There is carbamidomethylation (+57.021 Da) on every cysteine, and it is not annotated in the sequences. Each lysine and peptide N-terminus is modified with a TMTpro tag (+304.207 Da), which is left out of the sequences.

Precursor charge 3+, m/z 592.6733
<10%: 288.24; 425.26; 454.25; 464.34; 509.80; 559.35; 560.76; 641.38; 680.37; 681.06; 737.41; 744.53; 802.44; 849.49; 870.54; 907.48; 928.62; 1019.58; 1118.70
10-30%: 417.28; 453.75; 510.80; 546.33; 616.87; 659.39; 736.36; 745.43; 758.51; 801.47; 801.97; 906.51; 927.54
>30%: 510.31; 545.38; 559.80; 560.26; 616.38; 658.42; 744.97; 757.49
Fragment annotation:
288.24  y2
417.28  y3
425.26  b5^2+
453.75  b6^2+
464.34  y8^2+
510.31  b7^2+
545.38  y4
546.33  y4 M+1
559.80  b8^2+
616.38  b9^2+
641.38  y5-NH3
658.42  y5
659.39  y5 M+1
680.37  b10^2+
736.36  b4
737.41  b4 M+1
744.97  b11^2+
757.49  y6
758.51  y6 M+1
801.47  b12^2+
849.49  b5
870.54  y7
906.51  b6
907.48  b6 M+1
927.54  y8
928.62  y8 M+1
1019.58  b7
1118.70  b8
Proposed peptide: MDQGLGLVLQELR
Match probability: 0.99
PTMs: only the fixed ones
Calculated mass: 1774.9936 Da
Precursor error: +2.5 ppm
Residues whose order the peaks leave open: M1-G4

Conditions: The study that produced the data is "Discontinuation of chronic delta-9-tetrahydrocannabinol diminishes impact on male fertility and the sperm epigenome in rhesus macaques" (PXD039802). The biological source of the sample is Macaca mulatta. Sample details: run type: fraction series; material: seminal fluid; mixed conditions: pre-THC, moderate THC, heavy THC and post-discontinuation samples plus pooled reference. Enzyme used for proteolysis: trypsin. MS instrument: Orbitrap Fusion. Fragment tolerance: 0.5 m/z.